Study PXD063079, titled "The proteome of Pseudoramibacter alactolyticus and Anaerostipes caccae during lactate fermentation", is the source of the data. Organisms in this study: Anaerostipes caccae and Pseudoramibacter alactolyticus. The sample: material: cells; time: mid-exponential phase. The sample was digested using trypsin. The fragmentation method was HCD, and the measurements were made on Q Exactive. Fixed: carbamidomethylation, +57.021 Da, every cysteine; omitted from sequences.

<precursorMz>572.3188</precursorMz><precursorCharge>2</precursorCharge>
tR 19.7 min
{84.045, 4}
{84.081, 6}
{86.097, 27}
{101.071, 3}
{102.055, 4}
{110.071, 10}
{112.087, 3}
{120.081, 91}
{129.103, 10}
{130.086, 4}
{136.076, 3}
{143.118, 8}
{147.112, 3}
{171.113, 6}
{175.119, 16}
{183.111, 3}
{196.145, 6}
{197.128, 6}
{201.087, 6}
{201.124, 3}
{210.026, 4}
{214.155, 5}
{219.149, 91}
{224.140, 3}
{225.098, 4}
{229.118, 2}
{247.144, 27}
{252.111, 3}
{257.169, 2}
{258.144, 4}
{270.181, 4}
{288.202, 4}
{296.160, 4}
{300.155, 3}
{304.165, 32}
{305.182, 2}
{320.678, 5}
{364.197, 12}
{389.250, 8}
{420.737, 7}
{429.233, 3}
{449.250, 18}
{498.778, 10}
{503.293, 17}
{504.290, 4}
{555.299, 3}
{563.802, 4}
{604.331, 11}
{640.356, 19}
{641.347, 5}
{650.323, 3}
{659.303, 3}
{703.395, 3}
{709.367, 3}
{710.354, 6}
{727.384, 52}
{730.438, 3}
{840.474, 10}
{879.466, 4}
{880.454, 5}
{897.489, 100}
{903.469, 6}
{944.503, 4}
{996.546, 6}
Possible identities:
1) FVGLSHNTLR (0.99)
Calculated monoisotopic mass: 1142.6196 Da | Precursor mass error: +3.0 ppm | Explained intensity: 84% | Bonds covered: 9 of 9 | From protein: Aspartate-semialdehyde dehydrogenase (asd, E6MK27) | Residues: 329-338 | Protein's organism: Pseudoramibacter alactolyticus | Order not fixed by the main ion series: none
Fragment annotation:
m/z 175.12: y(1)
m/z 288.20: y(2)
m/z 389.25: y(3)
m/z 503.29: y(4)
m/z 640.36: y(5)
m/z 320.68: y(5) 2+
m/z 727.38: y(6)
m/z 364.20: y(6) 2+
m/z 840.47: y(7)
m/z 420.74: y(7) 2+
m/z 897.49: y(8)
m/z 449.25: y(8) 2+
m/z 996.55: y(9)
m/z 498.78: y(9) 2+
m/z 247.14: b(2)
m/z 304.17: b(3)
m/z 504.29: b(5)
m/z 641.35: b(6)
m/z 709.37: y(6)-H2O
m/z 710.35: y(6)-NH3
m/z 879.47: y(8)-H2O
m/z 880.45: y(8)-NH3
m/z 219.15: a(2)
m/z 563.80: precursor-NH3 2+
m/z 143.12: int GL-CO
m/z 171.11: int GL
m/z 183.11: int LS-H2O
m/z 201.12: int LS
m/z 225.10: int SH
m/z 252.11: int HN
m/z 258.14: int GLS
m/z 270.18: int VGL
m/z 86.10: Imm-L/I
m/z 110.07: Imm-H
m/z 112.09: Imm-R-NH3
m/z 120.08: Imm-F